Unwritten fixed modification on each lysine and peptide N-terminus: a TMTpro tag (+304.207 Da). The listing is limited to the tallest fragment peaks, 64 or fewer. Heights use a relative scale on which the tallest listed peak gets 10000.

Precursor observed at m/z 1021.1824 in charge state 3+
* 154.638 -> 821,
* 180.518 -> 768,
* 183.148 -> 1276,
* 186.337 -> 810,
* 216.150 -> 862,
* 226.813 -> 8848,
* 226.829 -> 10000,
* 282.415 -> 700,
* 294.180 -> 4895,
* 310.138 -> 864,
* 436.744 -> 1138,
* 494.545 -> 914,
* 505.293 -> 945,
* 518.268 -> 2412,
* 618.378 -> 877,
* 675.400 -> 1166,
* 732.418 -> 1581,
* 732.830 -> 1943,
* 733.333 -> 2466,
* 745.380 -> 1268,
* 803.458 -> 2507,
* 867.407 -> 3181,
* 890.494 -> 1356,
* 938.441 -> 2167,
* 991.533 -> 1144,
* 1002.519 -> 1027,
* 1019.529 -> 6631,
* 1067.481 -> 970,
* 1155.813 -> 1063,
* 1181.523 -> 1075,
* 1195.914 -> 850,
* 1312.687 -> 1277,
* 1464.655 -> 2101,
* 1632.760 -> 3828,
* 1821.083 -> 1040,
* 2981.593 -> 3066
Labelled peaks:
mz,ion
518.268,y5
867.407,y8
938.441,y9
1067.481,y10
1181.523,y11
1464.655,y13
732.830,y13^2
1632.760,y15
505.293,b2
618.378,b3
675.400,b4
732.418,b5
803.458,b6
890.494,b7
1019.529,b8
991.533,a8
733.333,y13^2 M+1
Sequences that fit:
  AELGGASEPLTVPAPWNEAPHDAQGSR, probability 99%
Modified residues: only the fixed ones | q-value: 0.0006 | From protein: Uncharacterized protein (Bd0895, Q6MPG0) | Position in protein: 400-426 | Observed mass: 3060.525 Da

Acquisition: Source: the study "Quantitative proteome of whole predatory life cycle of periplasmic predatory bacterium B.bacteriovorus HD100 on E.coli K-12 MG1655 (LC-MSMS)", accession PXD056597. Derived from Bdellovibrio bacteriovorus HD100. Recorded for this sample: strain: HD100 and K-12 MG1655; material: cell pellet; genotype: wild type; medium: Ca/HEPES buffer. Proteolytic enzyme: trypsin. Which instrument? Orbitrap Fusion Lumos.